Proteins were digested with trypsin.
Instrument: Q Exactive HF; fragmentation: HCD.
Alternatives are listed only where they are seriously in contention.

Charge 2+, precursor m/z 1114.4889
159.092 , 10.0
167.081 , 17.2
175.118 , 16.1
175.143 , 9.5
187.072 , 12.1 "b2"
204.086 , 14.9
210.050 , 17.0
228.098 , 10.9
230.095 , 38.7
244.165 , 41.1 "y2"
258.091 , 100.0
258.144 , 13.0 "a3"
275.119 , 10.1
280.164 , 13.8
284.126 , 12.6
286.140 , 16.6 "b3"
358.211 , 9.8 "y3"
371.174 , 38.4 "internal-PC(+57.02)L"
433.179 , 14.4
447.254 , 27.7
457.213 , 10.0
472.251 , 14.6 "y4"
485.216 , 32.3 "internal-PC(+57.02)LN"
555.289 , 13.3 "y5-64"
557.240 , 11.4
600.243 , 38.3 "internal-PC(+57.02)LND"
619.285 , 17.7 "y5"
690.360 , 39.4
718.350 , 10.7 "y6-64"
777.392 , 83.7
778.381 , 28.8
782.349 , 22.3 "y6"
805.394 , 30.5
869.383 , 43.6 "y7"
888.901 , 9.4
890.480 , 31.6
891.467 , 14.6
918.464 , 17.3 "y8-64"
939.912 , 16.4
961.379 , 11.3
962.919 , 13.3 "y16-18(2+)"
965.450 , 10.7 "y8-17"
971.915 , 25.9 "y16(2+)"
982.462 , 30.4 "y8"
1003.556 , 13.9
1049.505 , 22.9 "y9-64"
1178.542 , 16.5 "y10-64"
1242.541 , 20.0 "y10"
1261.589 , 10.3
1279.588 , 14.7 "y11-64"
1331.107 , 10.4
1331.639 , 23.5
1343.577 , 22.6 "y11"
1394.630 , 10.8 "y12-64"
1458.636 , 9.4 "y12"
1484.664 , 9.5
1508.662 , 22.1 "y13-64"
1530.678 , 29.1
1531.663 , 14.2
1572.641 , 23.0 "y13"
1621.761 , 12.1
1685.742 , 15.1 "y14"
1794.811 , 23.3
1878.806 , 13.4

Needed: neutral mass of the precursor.
M = (m/z − 1.00728) × 2 = 2226.963 Da.

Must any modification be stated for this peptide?
Yes: carbamidomethylation on C5 and oxidation on M15.

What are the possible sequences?
ADVPC(+57.02)LNDTEMLSYM(+15.99)NNPK
Match probability: 0.99

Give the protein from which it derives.
Serine carboxypeptidase ctsa-1.1 (ctsa-1.1, P52717, Caenorhabditis elegans), residues 322 to 340.

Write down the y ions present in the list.
y2, y3, y4, y5, y6, y7, y8, y10, y11, y12, y13, y14 and y16.

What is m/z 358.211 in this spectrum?
Identity of m/z 358.211: y3 - the last 3 residues (NPK), charge 1+.

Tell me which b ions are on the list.
b2 and b3.